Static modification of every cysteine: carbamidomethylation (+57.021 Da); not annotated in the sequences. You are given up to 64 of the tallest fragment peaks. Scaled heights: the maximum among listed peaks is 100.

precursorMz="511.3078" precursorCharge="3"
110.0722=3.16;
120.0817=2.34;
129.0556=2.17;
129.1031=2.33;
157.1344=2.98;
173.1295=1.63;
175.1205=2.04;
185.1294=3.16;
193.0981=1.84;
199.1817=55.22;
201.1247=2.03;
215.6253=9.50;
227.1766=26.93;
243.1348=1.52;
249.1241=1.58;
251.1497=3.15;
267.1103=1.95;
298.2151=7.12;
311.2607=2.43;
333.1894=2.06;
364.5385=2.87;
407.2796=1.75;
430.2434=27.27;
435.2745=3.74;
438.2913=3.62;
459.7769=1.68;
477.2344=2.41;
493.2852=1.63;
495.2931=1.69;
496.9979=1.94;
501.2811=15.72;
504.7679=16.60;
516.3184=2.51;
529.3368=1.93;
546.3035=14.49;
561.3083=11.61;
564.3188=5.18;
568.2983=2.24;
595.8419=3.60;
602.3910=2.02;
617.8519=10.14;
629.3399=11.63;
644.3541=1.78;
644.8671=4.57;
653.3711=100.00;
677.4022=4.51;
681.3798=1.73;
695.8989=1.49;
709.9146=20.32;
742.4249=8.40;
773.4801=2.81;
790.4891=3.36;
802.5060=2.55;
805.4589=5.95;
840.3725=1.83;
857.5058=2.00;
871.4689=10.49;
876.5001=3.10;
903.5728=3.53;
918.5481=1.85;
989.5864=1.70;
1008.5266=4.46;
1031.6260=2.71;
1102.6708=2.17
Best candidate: LLALLHELQAPASR
How sure: near certain
Modifications: none
Elemental formula: C69H118N20O19
Calculated monoisotopic mass: 1530.8882 Da
Mass error: +8.7 ppm
Intensity explained: 79%
Stretches of unproven order: A12-S13
Fragment annotation:
- 175.12: y1 +R
- 333.19: y3 +AS
- 430.24: y4 +P
- 215.63: y4++
- 501.28: y5 +A
- 629.34: y6 +Q
- 742.42: y7 +L
- 871.47: y8 +E
- 1008.53: y9 +H
- 504.77: y9++
- 561.31: y10++ +L
- 617.85: y11++ +L
- 653.37: y12++ +A
- 709.91: y13++ +L
- 227.18: b2 +LL
- 298.22: b3 +A
- 790.49: b7
- 903.57: b8 +L
- 1031.63: b9 +Q
- 516.32: b9++
- 1102.67: b10 +A
- 199.18: a2
- 157.13: int LA-CO
- 185.13: int LA
- 243.13: int EL
- 251.15: int LH
- 267.11: int HE
- 435.27: int ALLH
- 110.07: imm H

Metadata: In terms of species, the sample is from Homo sapiens. Spectra were acquired by HCD fragmentation.